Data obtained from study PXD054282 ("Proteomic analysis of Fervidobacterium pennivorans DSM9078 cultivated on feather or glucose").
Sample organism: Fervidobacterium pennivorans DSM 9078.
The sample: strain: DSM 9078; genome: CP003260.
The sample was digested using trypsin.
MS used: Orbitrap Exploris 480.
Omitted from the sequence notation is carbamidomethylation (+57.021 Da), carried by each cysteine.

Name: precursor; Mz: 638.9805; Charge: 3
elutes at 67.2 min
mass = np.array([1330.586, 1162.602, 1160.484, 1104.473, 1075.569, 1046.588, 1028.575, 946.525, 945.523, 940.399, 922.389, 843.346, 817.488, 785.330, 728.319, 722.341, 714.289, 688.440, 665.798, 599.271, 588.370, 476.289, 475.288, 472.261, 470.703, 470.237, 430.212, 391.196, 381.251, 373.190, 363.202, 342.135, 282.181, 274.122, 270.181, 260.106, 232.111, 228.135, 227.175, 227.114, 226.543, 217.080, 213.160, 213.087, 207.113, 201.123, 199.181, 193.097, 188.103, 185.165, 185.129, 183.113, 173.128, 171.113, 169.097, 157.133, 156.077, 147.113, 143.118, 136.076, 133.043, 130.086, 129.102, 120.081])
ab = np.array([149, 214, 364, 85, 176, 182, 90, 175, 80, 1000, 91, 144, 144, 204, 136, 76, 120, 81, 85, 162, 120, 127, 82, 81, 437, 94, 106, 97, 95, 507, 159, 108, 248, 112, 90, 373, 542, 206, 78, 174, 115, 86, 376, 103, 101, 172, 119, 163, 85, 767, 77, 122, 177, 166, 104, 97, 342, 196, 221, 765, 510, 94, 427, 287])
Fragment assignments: y1 +H 156.077 | y2 +A 227.114 | y4 +KD 470.237 | y6 +EE 728.319 | y7 +D 843.346 | y8 +P 940.399 | y8++ 470.703 | y10 +GY 1160.484 | y12 +GI 1330.586 | y12++ 665.798 | y13++ +I 722.341 | b2 +VL 213.160 | b3 +C 373.190 | b4 +V 472.261 | y8-H2O 922.389 | a2 185.165 | internal IG-CO 143.118 | internal IG 171.113 | internal PD 213.087 | internal GIG 228.135 | internal CV-CO 232.111 | internal CV 260.106 | internal VIG 270.181 | internal LC 274.122 | internal GIGY 391.196 | internal CVIG 430.212 | internal PDEEK 599.271 | internal PDEEKD 714.289 | imm. C(cam) 133.043 | imm. Y 136.076
Putative peptide: VLCVIGIGYPDEEKDAH
P(correct): 0.99
Chemical formula: C84H131N21O28S | Theoretical neutral mass: 1913.9193 Da | Mass error: +0.2 ppm | Share of listed intensity explained: 63% | Bonds covered: 11 of 16 | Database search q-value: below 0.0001 | Protein match: Nitroreductase (Ferpe_0638, H9UB74) | Organism: Fervidobacterium pennivorans | Neutral mass: 1913.920 Da | Cleavage: one end was not made by the enzyme